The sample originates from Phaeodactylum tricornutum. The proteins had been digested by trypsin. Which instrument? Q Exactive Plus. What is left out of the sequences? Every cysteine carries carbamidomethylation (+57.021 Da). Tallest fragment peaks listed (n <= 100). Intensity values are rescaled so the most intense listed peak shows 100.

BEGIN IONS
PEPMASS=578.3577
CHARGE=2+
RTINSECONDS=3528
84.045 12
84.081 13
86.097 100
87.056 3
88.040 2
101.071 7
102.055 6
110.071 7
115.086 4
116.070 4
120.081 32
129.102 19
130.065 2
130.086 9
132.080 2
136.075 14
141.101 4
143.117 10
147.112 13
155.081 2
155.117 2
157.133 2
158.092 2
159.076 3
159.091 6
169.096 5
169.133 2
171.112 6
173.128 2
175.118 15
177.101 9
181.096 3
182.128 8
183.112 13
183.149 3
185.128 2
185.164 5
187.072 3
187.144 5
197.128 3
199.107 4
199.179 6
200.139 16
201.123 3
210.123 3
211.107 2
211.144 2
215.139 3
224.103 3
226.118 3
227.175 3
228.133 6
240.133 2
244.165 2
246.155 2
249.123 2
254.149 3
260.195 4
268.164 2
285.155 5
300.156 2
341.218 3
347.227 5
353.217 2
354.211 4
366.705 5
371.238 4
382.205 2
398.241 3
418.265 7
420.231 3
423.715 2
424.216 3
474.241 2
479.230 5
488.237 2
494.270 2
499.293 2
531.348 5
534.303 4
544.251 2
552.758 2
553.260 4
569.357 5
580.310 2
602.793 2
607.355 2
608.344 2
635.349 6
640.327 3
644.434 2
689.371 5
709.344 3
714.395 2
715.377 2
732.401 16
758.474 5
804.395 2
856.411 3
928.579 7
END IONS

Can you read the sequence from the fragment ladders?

Converting the precursor at m/z 578.3577 (2+) to neutral mass gives 1154.701 Da.

y series, read from the C-terminus, starting from water plus a proton (19.018):
y1 147.112: +128.094 = K
y2 260.195: +113.083 = L/I
y3 347.227: +87.032 = S
y4 418.265: +71.038 = A
y5 531.348: +113.083 = L/I
y6 644.434: +113.086 = L/I
y7 758.474: +114.040 = N
y9 928.579: +170.105 = a gap that could be A + V, or G + L/I
From the final y ion to the whole peptide (MH+): 227.13 = a gap that could be A + R, or L/I + N, or Q + V

b-ion ladder, read starting at the N-terminus, from a single proton (1.007):
b2 228.133: +227.126 = a gap that could be A + R, or L/I + N, or Q + V
b3 285.155: +57.022 = G
b4 398.241: +113.086 = L/I

What the steps support is (227.126 Da)GLNLLASLK; they leave the rest open. Each L may be isoleucine.

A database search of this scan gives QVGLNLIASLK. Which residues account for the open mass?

227.126: QV, 227.127 by calculation
The whole peptide comes to 1154.702 Da, against 1154.701 measured.

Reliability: very strong
Marked peaks: 147.112 y1 | 260.195 y2 | 347.227 y3 | 418.265 y4 | 531.348 y5 | 644.434 y6 | 758.474 y7 | 928.579 y9 | 228.133 b2 | 285.155 b3 | 398.241 b4 | 129.102 y1-H2O | 130.086 y1-NH3 | 210.123 b2-H2O | 211.107 b2-NH3 | 494.270 b5-H2O | 607.355 b6-H2O | 608.344 b6-NH3 | 101.071 a1 | 200.139 a2 | 569.357 precursor-H2O++ | 84.045 imm. Q-NH3 | 84.081 imm. K-NH3 | 86.097 imm. L/I | 87.056 imm. N
Looks chimeric with: LLGGAFTPSGVPTYPVR, 3+, precursor 577.99. Ions: 175.118 y1 | 227.175 b2 | 341.218 b4 | 371.238 y3 | 534.303 y4 | 635.349 y5 | 732.401 y6